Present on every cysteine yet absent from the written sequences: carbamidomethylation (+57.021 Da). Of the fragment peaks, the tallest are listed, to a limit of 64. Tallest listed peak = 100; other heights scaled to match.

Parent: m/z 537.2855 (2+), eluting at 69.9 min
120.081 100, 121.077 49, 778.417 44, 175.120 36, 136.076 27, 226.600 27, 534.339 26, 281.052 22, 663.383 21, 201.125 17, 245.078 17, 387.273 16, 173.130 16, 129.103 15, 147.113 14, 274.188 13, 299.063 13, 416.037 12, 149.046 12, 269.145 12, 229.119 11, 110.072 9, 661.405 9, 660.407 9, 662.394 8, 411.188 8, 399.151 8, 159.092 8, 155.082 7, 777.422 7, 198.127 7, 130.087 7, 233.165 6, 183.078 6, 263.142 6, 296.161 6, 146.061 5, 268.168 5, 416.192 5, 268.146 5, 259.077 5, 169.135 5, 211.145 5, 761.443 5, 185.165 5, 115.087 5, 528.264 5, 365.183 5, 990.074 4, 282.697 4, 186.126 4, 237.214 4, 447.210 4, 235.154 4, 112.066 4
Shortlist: {"[-17.0265]-QAIDEFLVR": 0.99}
Formula: C49H76N12O15; Matched intensity: 46%; Bond coverage: 7 of 8; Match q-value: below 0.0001; Order not shown by the fragments: Q1-A2
Peak assignments: imm. F = 120.081; a2 = 155.082; y1 = 175.120; b2 = 183.078; internal ID-CO = 201.125; internal ID = 229.119; internal DE = 245.078; a3 = 268.168; y2 = 274.188; b3 = 296.161; y3 = 387.273; b4 = 411.188; y4 = 534.339; y5 = 663.383; y6 = 778.417

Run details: organism=Arabidopsis thaliana. Sample details: strain: Col-0; genotype: wild type; treatment: 15N metabolic labelling. Protease for the digest: trypsin. Measured on Orbitrap Exploris 240 (HCD).